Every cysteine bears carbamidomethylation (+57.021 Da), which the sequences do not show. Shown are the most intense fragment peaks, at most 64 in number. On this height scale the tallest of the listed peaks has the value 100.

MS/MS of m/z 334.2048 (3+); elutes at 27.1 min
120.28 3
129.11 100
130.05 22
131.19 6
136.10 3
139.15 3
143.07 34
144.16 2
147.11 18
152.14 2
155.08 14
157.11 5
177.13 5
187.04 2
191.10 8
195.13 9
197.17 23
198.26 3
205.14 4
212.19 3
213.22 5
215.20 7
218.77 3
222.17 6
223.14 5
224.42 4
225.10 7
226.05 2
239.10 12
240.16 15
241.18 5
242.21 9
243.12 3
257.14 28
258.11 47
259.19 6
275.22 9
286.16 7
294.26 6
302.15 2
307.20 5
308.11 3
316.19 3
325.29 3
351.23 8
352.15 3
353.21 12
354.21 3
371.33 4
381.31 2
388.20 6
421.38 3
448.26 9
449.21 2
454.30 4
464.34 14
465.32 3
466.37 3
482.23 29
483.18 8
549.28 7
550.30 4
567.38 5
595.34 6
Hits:
* ELKELIQK: 70%
* QLELEIKK: 5%
* other: 25%
Another sequence also explains some of the peaks.
Observed mass: 999.593 Da
Assigned peaks (best match): 129.11 [y1-H2O], 258.11 [y2-NH3], 482.23 [b4-H2O], 257.14 [y2-H2O], 147.11 [y1], 353.21 [b3-H2O], 275.22 [y2], 483.18 [b4-H2O iso1], 388.20 [y3]

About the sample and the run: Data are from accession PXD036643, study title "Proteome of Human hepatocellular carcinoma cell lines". This one is from Homo sapiens. Cells lysed in T-PER with sonication, FASP trypsin digestion, high-pH reversed-phase tip fractionation into six fractions; nanoLC C18 80-min gradient on Orbitrap Fusion Lumos, DDA with HCD and ion-trap MS2. Sample details: run type: fraction series; strain: HCCLM3; material: cultured cells; health: hepatocellular carcinoma; medium: DMEM with 10% fetal bovine serum; extract: whole-cell lysate tryptic peptides, high-pH reversed-phase fractionated; fraction: 3. Protease used: trypsin. Peptides were fragmented with HCD. MS2 resolution: low (0.5 m/z tolerance).